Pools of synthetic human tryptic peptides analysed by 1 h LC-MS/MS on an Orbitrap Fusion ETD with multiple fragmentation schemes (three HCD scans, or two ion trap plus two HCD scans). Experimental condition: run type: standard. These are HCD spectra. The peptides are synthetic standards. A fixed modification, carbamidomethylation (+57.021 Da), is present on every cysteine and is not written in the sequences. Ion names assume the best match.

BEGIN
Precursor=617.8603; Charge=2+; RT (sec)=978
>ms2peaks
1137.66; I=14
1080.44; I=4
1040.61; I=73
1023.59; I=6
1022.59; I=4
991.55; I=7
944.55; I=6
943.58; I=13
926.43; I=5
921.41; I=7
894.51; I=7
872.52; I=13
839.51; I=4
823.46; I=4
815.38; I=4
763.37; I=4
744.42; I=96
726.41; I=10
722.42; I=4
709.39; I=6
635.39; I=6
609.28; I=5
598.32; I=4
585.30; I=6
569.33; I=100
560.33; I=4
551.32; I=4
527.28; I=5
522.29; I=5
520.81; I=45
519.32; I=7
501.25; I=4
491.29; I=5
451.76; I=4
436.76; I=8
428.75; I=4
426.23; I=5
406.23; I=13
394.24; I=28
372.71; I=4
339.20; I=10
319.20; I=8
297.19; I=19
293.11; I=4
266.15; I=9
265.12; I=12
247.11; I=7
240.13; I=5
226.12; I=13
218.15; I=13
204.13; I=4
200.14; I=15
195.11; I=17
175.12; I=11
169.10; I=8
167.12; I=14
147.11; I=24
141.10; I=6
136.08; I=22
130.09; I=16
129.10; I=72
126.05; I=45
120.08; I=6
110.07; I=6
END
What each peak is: 569.33 (y11²⁺), 744.42 (y7), 1040.61 (y10), 129.10 (y1-H2O), 520.81 (y10²⁺), 394.24 (int PPAK), 147.11 (y1), 297.19 (int PAK), 195.11 (b2), 130.09 (y1-NH3), 200.14 (y2-H2O), 167.12 (a2), 1137.66 (y11), 226.12 (int PQ), 218.15 (y2), 406.23 (y4), 872.52 (y8), 726.41 (y7-H2O), 339.20 (int PQL), 266.15 (int PPA), 169.10 (int PA), 319.20 (y3), 436.76 (y8²⁺), 519.32 (y5), 141.10 (int PA-CO), 1023.59 (y10-NH3), 635.39 (int PAKPQL), 527.28 (int PQLST), 426.23 (int PQLS), 1022.59 (y10-H2O), 598.32 (int PQLSTA), 560.33 (y11-H2O²⁺), 372.71 (y7²⁺)
Plausible peptides:
1. PPPAKPQLSTAK [confident]
PTMs: none | Chemical formula: C56H95N15O16 | Precursor error: -1.7 ppm